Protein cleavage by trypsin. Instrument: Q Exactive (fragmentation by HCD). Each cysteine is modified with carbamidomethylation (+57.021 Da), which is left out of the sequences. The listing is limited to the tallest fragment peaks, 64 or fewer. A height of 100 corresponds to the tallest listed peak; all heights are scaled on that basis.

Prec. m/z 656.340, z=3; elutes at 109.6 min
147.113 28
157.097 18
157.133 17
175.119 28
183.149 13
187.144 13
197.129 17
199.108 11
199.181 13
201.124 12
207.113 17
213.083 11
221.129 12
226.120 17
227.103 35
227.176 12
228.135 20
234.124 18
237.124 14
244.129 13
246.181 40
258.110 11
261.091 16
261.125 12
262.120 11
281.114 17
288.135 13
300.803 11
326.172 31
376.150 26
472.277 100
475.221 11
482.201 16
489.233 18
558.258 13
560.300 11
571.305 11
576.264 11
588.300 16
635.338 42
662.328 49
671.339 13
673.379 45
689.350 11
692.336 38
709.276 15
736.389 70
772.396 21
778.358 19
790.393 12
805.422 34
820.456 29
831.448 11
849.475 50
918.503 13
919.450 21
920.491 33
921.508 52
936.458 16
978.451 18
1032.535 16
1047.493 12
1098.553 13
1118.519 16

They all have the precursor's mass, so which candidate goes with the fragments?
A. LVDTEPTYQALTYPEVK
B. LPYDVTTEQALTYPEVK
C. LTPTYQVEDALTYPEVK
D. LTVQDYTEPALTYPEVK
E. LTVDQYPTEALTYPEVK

The peptide is LPYDVTTEQALTYPEVK (B).

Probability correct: 0.99
Ion assignments: y1 at 147.113, y2 at 246.181, y4 at 472.277, y5 at 635.338, y6 at 736.389, y7 at 849.475, y8 at 920.491, b4 at 489.233, b5 at 588.300, b6 at 689.350, b7 at 790.393, b8 at 919.450, b9 at 1047.493, b10 at 1118.519, y7-H2O at 831.448, b6-H2O at 671.339, b7-H2O at 772.396, a2 at 183.149, PEV internal at 326.172, PYD internal at 376.150, PYDV internal at 475.221, PYDVT internal at 576.264